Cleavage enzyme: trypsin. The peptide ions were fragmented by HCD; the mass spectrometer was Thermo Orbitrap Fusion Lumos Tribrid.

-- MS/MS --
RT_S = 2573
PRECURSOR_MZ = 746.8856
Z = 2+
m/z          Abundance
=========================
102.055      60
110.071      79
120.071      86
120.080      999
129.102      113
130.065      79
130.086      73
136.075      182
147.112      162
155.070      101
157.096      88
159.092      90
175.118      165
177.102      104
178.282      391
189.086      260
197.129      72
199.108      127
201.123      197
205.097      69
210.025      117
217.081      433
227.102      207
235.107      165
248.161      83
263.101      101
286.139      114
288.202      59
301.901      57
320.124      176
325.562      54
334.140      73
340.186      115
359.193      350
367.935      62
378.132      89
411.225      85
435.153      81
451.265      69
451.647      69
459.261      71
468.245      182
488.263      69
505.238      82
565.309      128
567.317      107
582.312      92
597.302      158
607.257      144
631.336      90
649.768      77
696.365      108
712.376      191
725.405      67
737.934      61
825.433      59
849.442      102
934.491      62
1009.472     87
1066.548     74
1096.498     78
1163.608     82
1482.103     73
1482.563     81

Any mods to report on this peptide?
Negative.

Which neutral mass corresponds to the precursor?
Mass (neutral) 1491.757 Da, computed as (m/z − 1.00728) × 2.

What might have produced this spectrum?
SEIPELQVWYTK
Confidence: confident

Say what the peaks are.
b2 = 217.081 | a2 = 189.086 | int(PELQ) = 468.245 | immonium Y = 136.075 | y1 = 147.112 | y4 = 597.302 | int(EIP) = 340.186 | y1-18 = 129.102 | y5 = 696.365 | int(PELQV) = 567.317 | y9^2 = 582.312 | immonium W = 159.092 | y3 = 411.225 | y2 = 248.161 | y9 = 1163.608 | y8 = 1066.548 | y1-17 = 130.086 | immonium E = 102.055

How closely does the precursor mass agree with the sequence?
m/z (calc) = 746.8877; error = -2.9 ppm.

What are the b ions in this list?
b2.